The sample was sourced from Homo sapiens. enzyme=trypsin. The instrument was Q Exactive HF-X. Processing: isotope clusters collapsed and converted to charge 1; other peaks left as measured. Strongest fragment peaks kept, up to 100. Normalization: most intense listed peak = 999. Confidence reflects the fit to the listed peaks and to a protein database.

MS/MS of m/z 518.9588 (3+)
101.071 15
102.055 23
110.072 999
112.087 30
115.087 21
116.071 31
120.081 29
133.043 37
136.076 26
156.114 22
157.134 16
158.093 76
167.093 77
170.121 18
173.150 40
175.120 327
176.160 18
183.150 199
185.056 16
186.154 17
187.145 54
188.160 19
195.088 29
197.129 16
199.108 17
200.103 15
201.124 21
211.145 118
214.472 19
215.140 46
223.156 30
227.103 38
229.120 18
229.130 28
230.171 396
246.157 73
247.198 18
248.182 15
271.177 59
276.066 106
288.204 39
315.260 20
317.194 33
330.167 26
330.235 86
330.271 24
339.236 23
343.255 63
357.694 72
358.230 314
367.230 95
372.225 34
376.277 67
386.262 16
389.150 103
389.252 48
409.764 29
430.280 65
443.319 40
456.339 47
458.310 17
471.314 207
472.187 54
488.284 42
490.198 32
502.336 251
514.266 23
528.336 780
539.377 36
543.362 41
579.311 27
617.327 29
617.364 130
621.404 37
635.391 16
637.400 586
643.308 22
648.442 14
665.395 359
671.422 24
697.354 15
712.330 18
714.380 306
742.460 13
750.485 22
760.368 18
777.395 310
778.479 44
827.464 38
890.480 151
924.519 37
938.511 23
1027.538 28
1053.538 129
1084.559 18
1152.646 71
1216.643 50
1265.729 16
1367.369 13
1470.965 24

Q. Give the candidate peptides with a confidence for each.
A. (+229.16)-QLGHLC(+57.02)DLTIR
Conf.: firm

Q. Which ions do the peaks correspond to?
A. 175.120 = y1, 288.204 = y2, 389.252 = y3, 502.336 = y4, 617.364 = y5, 777.395 = y6, 890.480 = y7, 1027.538 = y8, 1084.559 = y9, 358.230 = b1, 471.314 = b2, 528.336 = b3, 665.395 = b4, 778.479 = b5, 938.511 = b6, 1053.538 = b7, 158.093 = y1-NH3, 271.177 = y2-NH3, 372.225 = y3-NH3, 760.368 = y6-NH3, 330.235 = a1, 443.319 = a2, 637.400 = a4, 750.485 = a5, 167.093 = internal-GH-CO, 187.145 = internal-LT-CO, 195.088 = internal-GH, 197.129 = internal-LT-H2O, 201.124 = internal-DL-CO, 215.140 = internal-LT, 229.120 = internal-DL, 276.066 = internal-C(+57.02)D, 330.167 = internal-DLT, 389.150 = internal-LC(+57.02)D, 490.198 = internal-C(+57.02)DLT, 101.071 = imm. Q, 110.072 = imm. H, 112.087 = imm. R-NH3, 133.043 = imm. C(cam), 230.171 = whole tag

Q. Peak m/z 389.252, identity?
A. m/z 389.252 represents y3, namely the last 3 residues (TIR), charge 1+.

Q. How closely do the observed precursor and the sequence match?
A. Error -0.3 ppm vs. calculated m/z 518.9590.

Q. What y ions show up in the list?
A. y1, y2, y3, y4, y5, y6, y7, y8 and y9.